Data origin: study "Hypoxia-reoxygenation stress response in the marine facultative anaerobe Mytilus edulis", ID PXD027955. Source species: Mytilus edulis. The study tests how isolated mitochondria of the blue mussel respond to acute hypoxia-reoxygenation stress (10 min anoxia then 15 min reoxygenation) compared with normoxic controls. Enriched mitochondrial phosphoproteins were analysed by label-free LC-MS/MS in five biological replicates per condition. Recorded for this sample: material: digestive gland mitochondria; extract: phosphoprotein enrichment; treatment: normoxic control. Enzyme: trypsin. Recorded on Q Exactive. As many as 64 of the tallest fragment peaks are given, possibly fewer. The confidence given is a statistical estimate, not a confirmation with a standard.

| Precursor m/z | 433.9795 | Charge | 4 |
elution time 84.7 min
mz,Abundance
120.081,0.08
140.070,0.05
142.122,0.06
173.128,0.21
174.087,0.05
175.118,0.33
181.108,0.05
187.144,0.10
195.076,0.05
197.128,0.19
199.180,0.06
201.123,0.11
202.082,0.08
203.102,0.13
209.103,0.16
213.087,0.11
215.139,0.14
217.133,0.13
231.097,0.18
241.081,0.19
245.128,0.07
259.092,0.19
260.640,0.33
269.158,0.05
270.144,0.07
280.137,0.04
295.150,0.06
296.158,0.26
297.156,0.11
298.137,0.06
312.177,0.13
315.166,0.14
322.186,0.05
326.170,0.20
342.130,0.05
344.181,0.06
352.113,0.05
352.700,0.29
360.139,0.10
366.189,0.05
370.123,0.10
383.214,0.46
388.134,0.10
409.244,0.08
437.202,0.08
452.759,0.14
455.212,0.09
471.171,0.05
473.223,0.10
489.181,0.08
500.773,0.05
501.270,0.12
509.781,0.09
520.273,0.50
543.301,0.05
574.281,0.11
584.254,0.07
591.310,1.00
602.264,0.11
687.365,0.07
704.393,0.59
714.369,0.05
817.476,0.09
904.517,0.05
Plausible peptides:
1. LTEEELNSLIAHAHR | 0.99
Modifications: none; Chemical formula: C74H121N23O25; Mass error: -0.9 ppm; Explained intensity: 90%; Bonds covered: 13 of 14; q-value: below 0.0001; Source protein: MICOS complex subunit MIC60 (MEDL_49631, A0A8S3TUH2); Protein positions: 351-365; Order taken from the database: L1-T2
Explained peaks:
173.128  internal SL-28
174.087  internal NS-28
175.118  y1
181.108  internal AH-28
187.144  a2
197.128  b2-18
201.123  internal SL
202.082  internal NS
203.102  internal TE-28
209.103  internal AH
213.087  internal TE-18
215.139  b2
231.097  internal TE
241.081  internal EE-18
259.092  internal EE
260.640  y4(2+)
280.137  internal AHA
295.150  y2-17
296.158  y5(2+)
297.156  internal LNS-18
312.177  y2
315.166  internal LNS
322.186  internal IAH
326.170  b3-18
342.130  internal TEE-18
344.181  b3
352.700  y6(2+)
360.139  internal TEE
366.189  y3-17
370.123  internal EEE-18
383.214  y3
388.134  internal EEE
409.244  y7(2+)
452.759  y8(2+)
455.212  b4-18
473.223  b4
489.181  internal TEEE
500.773  y9-18(2+)
501.270  y9-17(2+)
509.781  y9(2+)
520.273  y4
574.281  y5-17
584.254  b5-18
591.310  y5
602.264  b5
687.365  y6-17
704.393  y6
817.476  y7
904.517  y8